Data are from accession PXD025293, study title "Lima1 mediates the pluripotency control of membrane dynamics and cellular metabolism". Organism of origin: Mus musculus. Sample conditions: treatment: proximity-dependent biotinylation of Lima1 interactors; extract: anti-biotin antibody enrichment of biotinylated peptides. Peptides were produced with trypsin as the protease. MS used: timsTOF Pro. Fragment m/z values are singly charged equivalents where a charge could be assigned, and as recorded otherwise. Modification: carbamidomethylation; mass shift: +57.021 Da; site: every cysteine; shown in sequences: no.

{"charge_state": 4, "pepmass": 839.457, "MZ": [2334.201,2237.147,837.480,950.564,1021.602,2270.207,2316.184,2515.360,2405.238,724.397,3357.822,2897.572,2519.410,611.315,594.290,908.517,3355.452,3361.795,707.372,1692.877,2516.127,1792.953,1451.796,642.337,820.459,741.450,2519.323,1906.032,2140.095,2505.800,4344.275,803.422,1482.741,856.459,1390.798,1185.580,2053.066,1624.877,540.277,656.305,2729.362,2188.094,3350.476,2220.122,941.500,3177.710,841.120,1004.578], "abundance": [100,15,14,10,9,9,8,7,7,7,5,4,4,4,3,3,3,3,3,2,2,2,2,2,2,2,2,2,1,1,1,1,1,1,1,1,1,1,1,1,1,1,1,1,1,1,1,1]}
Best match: GPVTNAAIILAPPSM[Oxidation]LNPEFRPSLPLPHFNK (confidence 90%)
PTMs: oxidation on M15
Formula: C155H244N40O41S
Calculated mass: 3353.7958 Da
Explained intensity: 79%
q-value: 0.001
Source protein: WD repeat-containing protein 18 (Wdr18, Q4VBE8)
Position in protein: 311-341
Species: Mus musculus
Assignments: 2334.201: y(20), 2237.147: y(19), 837.480: b(9), 950.564: b(10), 1021.602: b(11), 2270.207: y(20)-CH4SO, 2316.184: y(20)-H2O, 2405.238: y(21), 724.397: b(8), 611.315: b(7), 594.290: b(7)-NH3, 707.372: b(8)-NH3, 1792.953: y(15), 642.337: y(5), 820.459: b(9)-NH3, 1906.032: y(16), 2140.095: y(18), 2053.066: y(17), 540.277: b(6), 656.305: int PPSM[Oxidation]LN, 2220.122: y(19)-NH3, 1004.578: b(11)-NH3